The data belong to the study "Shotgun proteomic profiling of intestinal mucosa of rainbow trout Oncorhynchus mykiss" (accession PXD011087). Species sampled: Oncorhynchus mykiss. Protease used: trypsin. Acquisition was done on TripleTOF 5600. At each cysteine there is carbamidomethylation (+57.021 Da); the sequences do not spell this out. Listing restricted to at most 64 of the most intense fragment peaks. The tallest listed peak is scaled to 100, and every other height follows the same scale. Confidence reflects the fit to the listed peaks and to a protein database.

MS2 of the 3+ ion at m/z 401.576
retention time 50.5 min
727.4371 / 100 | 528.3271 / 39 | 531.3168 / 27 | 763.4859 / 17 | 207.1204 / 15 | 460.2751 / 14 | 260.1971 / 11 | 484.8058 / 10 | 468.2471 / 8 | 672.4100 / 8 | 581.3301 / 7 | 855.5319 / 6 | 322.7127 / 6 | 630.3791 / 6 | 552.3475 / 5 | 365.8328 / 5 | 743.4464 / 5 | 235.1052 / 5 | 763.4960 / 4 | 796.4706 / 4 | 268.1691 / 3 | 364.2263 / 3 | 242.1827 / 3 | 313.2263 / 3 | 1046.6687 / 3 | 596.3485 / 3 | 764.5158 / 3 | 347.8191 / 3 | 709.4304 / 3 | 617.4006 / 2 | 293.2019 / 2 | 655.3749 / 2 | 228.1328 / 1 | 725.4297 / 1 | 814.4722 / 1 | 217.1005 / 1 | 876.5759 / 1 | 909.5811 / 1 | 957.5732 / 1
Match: FSLKPVAAELK
Confidence in the match: 99%
Chemical formula: C57H95N13O15; Monoisotopic mass: 1201.7071 Da; Intensity explained: 76%; Backbone bonds with an ion: 9 of 10; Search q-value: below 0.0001; Organism: Oncorhynchus mykiss; Order not shown by the fragments: L10-K11
Assigned peaks:
y2: 260.1971
y4: 460.2751
y5: 531.3168
y6: 630.3791
y7: 727.4371
y7^2: 364.2263
y8: 855.5319
y9^2: 484.8058
y10^2: 528.3271
b2: 235.1052
b6: 672.4100
b7: 743.4464
b8: 814.4722
y7-H2O: 709.4304
b2-H2O: 217.1005
b6-NH3: 655.3749
b7-H2O: 725.4297
b8-H2O: 796.4706
internal PVAAE: 468.2471
internal PVAAEL: 581.3301